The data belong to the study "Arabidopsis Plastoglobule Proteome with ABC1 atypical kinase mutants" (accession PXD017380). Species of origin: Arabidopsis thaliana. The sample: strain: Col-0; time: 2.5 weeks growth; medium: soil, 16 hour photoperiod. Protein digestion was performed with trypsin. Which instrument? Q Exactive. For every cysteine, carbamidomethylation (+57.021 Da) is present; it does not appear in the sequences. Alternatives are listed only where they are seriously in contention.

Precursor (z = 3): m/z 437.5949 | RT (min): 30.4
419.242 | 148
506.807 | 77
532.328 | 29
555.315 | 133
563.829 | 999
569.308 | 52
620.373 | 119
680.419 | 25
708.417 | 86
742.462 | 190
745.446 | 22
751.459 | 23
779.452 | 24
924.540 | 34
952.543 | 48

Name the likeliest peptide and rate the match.
AINNRPLLPFR, high

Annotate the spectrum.
m/z 419.242: y3
m/z 506.807: y8++
m/z 532.328: y4
m/z 555.315: y9-NH3++
m/z 563.829: y9++
m/z 569.308: b5
m/z 620.373: y10++
m/z 742.462: y6
m/z 751.459: a7
m/z 779.452: b7

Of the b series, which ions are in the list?
b5 and b7.

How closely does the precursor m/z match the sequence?
The calculated m/z comes out at 437.5946, for an error of +0.7 ppm.